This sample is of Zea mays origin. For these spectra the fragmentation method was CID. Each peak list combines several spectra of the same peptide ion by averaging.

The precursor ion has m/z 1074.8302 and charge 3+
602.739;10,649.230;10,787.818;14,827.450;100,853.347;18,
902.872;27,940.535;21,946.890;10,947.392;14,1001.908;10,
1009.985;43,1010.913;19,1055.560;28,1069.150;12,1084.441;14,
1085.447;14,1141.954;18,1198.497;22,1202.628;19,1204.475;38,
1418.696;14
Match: MDNC[Carbamidomethyl]KPC[Carbamidomethyl]GGAIPLC[Carbamidomethyl]MVSEFDLPLDLVDR
Assignment confidence: strong
Monoisotopic mass: 3221.4688 Da
Fragment annotation:
ion	m/z
b11²⁺	602.739
b5	649.230
b14²⁺	787.818
y7	827.450
b15²⁺	853.347
b16²⁺	902.872
y8	940.535
b18-H2O²⁺	1001.908
y17²⁺	1009.985
b18²⁺	1010.913
y9	1055.560
parent-NH3³⁺	1069.150
b19²⁺	1084.441
b20²⁺	1141.954
b21²⁺	1198.497
y10	1202.628
b11	1204.475
y12	1418.696